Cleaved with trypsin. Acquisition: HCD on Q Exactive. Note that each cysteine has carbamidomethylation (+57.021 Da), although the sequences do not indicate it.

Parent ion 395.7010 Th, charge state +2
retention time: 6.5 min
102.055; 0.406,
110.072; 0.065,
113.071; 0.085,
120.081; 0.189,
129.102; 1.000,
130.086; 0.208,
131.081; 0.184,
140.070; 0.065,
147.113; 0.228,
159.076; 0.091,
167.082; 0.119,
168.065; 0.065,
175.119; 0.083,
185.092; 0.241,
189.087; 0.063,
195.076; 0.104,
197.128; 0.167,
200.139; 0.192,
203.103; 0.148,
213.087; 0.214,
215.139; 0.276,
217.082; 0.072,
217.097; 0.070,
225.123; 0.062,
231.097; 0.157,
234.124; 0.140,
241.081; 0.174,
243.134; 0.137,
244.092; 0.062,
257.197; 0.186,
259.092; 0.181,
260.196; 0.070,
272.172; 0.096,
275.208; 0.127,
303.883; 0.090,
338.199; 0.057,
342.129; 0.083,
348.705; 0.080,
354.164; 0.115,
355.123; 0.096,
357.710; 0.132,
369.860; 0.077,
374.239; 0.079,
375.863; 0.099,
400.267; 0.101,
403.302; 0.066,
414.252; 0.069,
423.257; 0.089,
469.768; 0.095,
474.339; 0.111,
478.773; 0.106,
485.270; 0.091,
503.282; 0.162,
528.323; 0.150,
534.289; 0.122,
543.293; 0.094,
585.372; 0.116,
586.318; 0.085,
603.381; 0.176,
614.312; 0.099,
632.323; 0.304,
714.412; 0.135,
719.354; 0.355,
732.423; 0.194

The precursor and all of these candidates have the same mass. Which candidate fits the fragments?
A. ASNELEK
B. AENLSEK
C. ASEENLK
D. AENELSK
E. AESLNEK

The answer is C, ASEENLK.

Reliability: firm, 99%
Fragment annotation: y1 147.113 | y2 260.196 | y3 374.239 | y4 503.282 | y5 632.323 | y6 719.354 | b2 159.076 | y1-H2O 129.102 | y1-NH3 130.086 | y4-H2O 485.270 | y5-H2O 614.312 | a2 131.081 | imm(E) 102.055